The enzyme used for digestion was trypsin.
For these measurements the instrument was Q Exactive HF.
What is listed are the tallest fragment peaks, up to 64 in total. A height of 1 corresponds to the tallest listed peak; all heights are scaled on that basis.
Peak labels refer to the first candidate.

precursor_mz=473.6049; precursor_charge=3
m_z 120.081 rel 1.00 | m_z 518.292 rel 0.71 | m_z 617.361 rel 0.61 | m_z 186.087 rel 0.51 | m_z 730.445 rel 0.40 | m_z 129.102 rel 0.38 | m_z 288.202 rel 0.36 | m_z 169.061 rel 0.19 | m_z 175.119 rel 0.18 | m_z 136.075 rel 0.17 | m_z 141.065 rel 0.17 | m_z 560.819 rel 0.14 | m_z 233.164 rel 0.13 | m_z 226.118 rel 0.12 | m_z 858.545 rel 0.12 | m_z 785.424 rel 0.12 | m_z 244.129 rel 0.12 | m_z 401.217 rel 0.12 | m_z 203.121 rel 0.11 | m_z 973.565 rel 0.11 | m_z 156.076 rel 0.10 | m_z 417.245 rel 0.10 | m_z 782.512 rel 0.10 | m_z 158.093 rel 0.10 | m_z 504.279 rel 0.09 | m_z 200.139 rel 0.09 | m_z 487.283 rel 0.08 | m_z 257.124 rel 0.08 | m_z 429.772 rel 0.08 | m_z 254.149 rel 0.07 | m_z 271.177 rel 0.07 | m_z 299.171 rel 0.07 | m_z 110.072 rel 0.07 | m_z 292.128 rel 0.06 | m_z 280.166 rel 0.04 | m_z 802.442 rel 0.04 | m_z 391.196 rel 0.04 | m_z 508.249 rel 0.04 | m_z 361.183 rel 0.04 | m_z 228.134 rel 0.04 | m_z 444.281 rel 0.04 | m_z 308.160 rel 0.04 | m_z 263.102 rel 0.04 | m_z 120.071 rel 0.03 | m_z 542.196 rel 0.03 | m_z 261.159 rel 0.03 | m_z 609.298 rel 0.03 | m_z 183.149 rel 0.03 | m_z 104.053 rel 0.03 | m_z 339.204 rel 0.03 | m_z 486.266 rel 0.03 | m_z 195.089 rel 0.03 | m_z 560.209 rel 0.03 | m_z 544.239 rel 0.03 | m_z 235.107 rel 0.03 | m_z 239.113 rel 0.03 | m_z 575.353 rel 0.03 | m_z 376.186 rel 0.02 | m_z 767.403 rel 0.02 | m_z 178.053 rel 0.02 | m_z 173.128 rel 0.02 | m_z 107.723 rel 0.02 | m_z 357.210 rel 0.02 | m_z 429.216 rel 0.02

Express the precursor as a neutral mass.
Neutral mass = 3 × (m/z − 1.00728) = 1417.793 Da.

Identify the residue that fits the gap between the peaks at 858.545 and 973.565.
A gap of 115.020 fits asparagine (N) with deamidation, residue mass 115.027.

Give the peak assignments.
  175.12 y(1) +R
  288.20 y(2) +L
  417.25 y(3) +E
  518.29 y(4) +T
  617.36 y(5) +V
  730.45 y(6) +L
  858.55 y(7) +K
  429.77 y(7)++
  973.57 y(8) +N[+0.9840]
  487.28 y(8)++
  560.82 y(9)++ +F
  186.09 b(2) +AN
  299.17 b(3) +L
  802.44 b(7)
  357.21 y(6)-NH3++
  169.06 b(2)-NH3
  429.22 b(4)-NH3
  544.24 b(5)-NH3
  785.42 b(7)-NH3
  158.09 a(2)
  271.18 a(3)
  200.14 int(NL-CO)
  228.13 int(NL)
  233.16 int(LF-CO)
  235.11 int(FN[+0.9840]-CO)
  244.13 int(N[+0.9840]K)
  261.16 int(LF)
  263.10 int(FN[+0.9840])
  376.19 int(LFN[+0.9840])
  391.20 int(FN[+0.9840]K)
  504.28 int(LFN[+0.9840]K)
  120.08 immonium F

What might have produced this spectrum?
ANLFN[+0.9840]KLVTELR, 0.99

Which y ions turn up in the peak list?
y1, y2, y3, y4, y5, y6, y7, y8 and y9.